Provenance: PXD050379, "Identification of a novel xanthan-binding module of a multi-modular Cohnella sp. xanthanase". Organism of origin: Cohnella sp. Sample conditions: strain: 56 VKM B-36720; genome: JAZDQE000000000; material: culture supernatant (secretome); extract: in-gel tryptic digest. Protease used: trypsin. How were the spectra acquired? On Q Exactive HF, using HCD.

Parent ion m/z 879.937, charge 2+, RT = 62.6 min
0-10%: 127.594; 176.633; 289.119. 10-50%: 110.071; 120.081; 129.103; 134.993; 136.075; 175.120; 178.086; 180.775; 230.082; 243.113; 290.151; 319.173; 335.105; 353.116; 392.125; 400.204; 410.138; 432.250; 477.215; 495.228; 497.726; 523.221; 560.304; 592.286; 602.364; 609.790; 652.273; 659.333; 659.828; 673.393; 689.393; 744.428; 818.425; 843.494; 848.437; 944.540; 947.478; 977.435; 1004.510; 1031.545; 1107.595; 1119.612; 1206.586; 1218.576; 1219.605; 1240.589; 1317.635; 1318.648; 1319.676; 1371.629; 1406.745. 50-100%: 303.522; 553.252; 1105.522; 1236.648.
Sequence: [Acetyl]-YM[Oxidation]GIEYTVAIAEAAAK
Probability correct: 85%
Also possible: -
Theoretical neutral mass: 1757.8546 Da
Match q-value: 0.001
Protein match: Class II fructose-1,6-bisphosphate aldolase (fba, A0ABT6TRJ3)
Location: 56-71
Measured neutral mass: 1757.859 Da
Ions assigned:
m/z 129.103: y1-H2O
m/z 136.075: Imm-Y
m/z 178.086: a1
m/z 289.119: b2-CH4SO
m/z 335.105: b2-H2O
m/z 353.116: b2
m/z 392.125: b3-H2O
m/z 410.138: b3
m/z 495.228: a4
m/z 523.221: b4
m/z 560.304: y6
m/z 673.393: y7
m/z 744.428: y8
m/z 843.494: y9
m/z 944.540: y10
m/z 1107.595: y11
m/z 1236.648: y12
m/z 1406.745: y14